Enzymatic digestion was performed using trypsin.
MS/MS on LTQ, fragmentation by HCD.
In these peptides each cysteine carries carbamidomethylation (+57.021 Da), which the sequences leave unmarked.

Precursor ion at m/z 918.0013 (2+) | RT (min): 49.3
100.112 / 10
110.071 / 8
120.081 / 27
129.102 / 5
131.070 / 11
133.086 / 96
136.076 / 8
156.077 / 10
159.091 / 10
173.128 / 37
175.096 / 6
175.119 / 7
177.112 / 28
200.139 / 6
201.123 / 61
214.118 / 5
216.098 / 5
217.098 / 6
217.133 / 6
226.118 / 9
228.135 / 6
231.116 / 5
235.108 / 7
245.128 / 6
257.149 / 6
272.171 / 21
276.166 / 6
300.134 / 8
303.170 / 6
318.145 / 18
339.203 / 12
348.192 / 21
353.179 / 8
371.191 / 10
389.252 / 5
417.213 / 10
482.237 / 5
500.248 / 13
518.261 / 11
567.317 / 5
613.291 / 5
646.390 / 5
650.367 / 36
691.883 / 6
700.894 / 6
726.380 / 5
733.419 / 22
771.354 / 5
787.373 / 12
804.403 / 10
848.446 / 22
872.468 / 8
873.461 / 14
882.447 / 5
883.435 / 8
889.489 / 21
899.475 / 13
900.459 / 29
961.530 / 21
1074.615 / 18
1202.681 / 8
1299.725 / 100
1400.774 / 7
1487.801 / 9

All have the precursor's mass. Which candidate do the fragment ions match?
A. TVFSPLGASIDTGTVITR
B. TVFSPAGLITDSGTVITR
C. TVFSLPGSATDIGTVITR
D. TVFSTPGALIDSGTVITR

Answer: D
Ion types: b and y; matched: 10 for A, 11 for B, 10 for C and 16 for D.

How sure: confident
Matched peaks: 120.08 is F immonium, 173.13 is a2, 175.12 is y1, 201.12 is b2, 217.10 is int. FS-H2O, 226.12 is int. PGA, 235.11 is int. FS, 276.17 is y2, 339.20 is int. PGAL, 348.19 is b3, 389.25 is y3, 417.21 is b4-H2O, 518.26 is b5-H2O, 567.32 is int. PGALID, 646.39 is y6, 650.37 is y13(2+), 691.88 is y14-H2O(2+), 700.89 is y14(2+), 733.42 is y7, 848.45 is y8, 961.53 is y9, 1074.62 is y10, 1202.68 is y12, 1299.73 is y13, 1400.77 is y14, 1487.80 is y15